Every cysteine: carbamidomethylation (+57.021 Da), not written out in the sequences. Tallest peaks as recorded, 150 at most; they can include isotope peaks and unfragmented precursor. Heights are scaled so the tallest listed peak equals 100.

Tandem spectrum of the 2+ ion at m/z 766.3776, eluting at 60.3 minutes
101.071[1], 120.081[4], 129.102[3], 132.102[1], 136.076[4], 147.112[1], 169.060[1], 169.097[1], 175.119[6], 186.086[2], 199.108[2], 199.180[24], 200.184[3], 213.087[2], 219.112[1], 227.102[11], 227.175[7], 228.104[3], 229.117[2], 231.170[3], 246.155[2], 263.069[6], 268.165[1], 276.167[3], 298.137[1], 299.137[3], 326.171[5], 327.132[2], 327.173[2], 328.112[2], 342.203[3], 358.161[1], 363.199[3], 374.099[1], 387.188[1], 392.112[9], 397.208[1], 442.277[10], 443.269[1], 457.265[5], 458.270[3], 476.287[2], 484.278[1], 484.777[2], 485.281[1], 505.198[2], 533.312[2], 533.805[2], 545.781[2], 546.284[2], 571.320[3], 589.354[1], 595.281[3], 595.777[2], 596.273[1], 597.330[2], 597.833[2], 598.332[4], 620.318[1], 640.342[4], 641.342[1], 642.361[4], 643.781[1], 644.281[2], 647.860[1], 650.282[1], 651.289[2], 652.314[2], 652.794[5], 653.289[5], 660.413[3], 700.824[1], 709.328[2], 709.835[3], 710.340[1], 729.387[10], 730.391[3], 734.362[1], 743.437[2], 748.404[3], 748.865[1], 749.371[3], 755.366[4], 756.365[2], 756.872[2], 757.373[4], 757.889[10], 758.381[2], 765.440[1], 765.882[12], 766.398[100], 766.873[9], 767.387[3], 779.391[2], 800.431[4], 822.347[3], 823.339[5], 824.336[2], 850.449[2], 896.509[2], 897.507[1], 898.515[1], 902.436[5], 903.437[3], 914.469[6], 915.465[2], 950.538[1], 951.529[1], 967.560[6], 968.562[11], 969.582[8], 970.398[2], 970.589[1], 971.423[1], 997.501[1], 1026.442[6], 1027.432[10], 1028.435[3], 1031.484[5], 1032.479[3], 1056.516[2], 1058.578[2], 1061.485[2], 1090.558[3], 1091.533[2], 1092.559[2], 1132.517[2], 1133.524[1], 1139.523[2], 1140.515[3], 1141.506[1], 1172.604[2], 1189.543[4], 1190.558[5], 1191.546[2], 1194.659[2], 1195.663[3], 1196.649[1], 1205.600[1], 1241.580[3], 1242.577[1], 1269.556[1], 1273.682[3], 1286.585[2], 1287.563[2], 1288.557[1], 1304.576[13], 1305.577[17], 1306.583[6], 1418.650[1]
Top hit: ILDEM[Oxidation]NASAEPVRA
Assignment confidence: near certain, 99%
Mods: oxidation on M5
Elemental formula: C63H106N18O24S
Share of listed intensity explained: 28%
Cleavages seen: 11 of 13
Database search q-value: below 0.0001
Protein match: DNA-binding protein (DW712_12735, A0A3E4IA04)
Organism: Bacteroides intestinalis
Observed mass: 1530.741 Da
Stretches of unproven order: P11-V12, R13-A14
Peak assignments: 199.180 is a(2)+, 200.184 is a(2)+ 13C, 227.175 is b(2)+, 246.155 is y(2)+, 298.137 is int(AEP), 326.171 is int(EPV), 327.173 is int(EPV) 13C, 342.203 is b(3)+, 358.161 is int(LDE), 374.099 is int(DEM[Oxidation]-H2O), 392.112 is int(DEM[Oxidation]), 397.208 is int(AEPV), 442.277 is y(4)+, 505.198 is int(LDEM[Oxidation]), 571.320 is y(5)+, 642.361 is y(6)+, 644.281 is y(12)-H2O++, 653.289 is y(12)++, 700.824 is y(13)-H2O++, 709.835 is y(13)++, 710.340 is y(13)++ 13C, 729.387 is y(7)+, 730.391 is y(7)+ 13C, 757.373 is prec-H2O++, 800.431 is y(8)+, 914.469 is y(9)+, 915.465 is y(9)+ 13C, 997.501 is y(10)-CH4SO+, 1061.485 is y(10)+, 1190.558 is y(11)+, 1241.580 is y(12)-CH4SO+, 1242.577 is y(12)-CH4SO+ 13C, 1269.556 is b(12)-NH3+, 1286.585 is b(12)+, 1287.563 is y(12)-H2O+, 1288.557 is y(12)-H2O+ 13C, 1305.577 is y(12)+, 1306.583 is y(12)+ 13C, 1418.650 is y(13)+

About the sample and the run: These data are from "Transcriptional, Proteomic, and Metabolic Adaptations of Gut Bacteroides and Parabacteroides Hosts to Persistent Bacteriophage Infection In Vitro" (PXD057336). Pellets and lyophilized supernatants were lysed in SDS/TEAB, reduced with DTT, alkylated with IAA and trypsin-digested on S-Trap columns. 1D nanoLC-MS/MS ran on a 75 cm C18 column with a 140 min gradient on an Orbitrap Exploris 480, top-15 DDA. Cleavage enzyme: trypsin. For these measurements the instrument was Orbitrap Exploris 480 and fragmentation was done by HCD.